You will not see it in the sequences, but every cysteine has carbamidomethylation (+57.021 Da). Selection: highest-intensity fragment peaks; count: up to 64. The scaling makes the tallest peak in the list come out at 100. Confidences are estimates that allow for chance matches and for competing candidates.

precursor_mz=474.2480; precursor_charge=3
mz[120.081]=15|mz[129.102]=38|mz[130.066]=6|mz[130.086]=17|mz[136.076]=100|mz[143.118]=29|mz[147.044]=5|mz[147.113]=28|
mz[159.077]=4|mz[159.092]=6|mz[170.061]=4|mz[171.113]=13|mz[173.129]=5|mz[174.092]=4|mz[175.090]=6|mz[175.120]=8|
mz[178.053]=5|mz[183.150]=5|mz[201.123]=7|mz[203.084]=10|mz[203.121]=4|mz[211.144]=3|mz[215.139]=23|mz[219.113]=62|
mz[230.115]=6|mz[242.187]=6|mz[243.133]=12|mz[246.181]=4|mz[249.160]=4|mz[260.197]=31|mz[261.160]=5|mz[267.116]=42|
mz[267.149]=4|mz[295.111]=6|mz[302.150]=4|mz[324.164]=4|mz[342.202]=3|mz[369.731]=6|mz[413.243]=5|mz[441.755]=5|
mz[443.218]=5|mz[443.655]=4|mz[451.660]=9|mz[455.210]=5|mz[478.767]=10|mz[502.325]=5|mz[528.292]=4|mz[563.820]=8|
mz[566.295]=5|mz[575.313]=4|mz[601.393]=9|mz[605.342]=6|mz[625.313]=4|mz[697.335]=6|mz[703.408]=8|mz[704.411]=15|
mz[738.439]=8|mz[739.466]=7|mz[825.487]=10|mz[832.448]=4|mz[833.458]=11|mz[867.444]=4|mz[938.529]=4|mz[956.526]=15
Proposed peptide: YMAVMSHVIELK
Estimated confidence: near certain
Modified residues: none | Elemental formula: C64H105N15O17S2 | Mass error: -2.3 ppm | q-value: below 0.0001 | Protein match: Serpin peptidase inhibitor, clade G (C1 inhibitor), member 1 (serping1, A0A8C4IUI1) | Species: Dicentrarchus labrax | Measured neutral mass: 1419.722 Da | Order taken from the database: Y1-M2, I9-E10
Peak annotations:
mz[120.081]=15 unknown|mz[129.102]=38 y1-H2O|mz[130.066]=6 unknown|mz[130.086]=17 y1-NH3|mz[136.076]=100 immonium Y|mz[143.118]=29 AV-CO internal|mz[147.044]=5 unknown|mz[147.113]=28 y1|
mz[159.077]=4 unknown|mz[159.092]=6 unknown|mz[170.061]=4 unknown|mz[171.113]=13 AV internal|mz[173.129]=5 unknown|mz[174.092]=4 unknown|mz[175.090]=6 MA-CO internal|mz[175.120]=8 unknown|
mz[178.053]=5 unknown|mz[183.150]=5 unknown|mz[201.123]=7 unknown|mz[203.084]=10 MA internal|mz[203.121]=4 unknown|mz[211.144]=3 unknown|mz[215.139]=23 IE-CO internal|mz[219.113]=62 unknown|
mz[230.115]=6 unknown|mz[242.187]=6 y2-H2O|mz[243.133]=12 IE internal|mz[246.181]=4 unknown|mz[249.160]=4 unknown|mz[260.197]=31 y2|mz[261.160]=5 unknown|mz[267.116]=42 a2|
mz[267.149]=4 unknown|mz[295.111]=6 b2|mz[302.150]=4 unknown|mz[324.164]=4 unknown|mz[342.202]=3 VIE internal|mz[369.731]=6 y6²⁺|mz[413.243]=5 y7²⁺|mz[441.755]=5 unknown|
mz[443.218]=5 unknown|mz[443.655]=4 unknown|mz[451.660]=9 unknown|mz[455.210]=5 VMSH internal|mz[478.767]=10 y8²⁺|mz[502.325]=5 y4|mz[528.292]=4 y9²⁺|mz[563.820]=8 y10²⁺|
mz[566.295]=5 unknown|mz[575.313]=4 unknown|mz[601.393]=9 y5|mz[605.342]=6 unknown|mz[625.313]=4 unknown|mz[697.335]=6 unknown|mz[703.408]=8 unknown|mz[704.411]=15 unknown|
mz[738.439]=8 unknown|mz[739.466]=7 unknown|mz[825.487]=10 y7|mz[832.448]=4 unknown|mz[833.458]=11 unknown|mz[867.444]=4 unknown|mz[938.529]=4 y8-H2O|mz[956.526]=15 y8

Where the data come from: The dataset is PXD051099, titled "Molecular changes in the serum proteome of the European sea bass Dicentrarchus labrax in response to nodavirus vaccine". Species sampled: Dicentrarchus labrax. Protease for the digest: trypsin. Spectrometer: Orbitrap Exploris 480.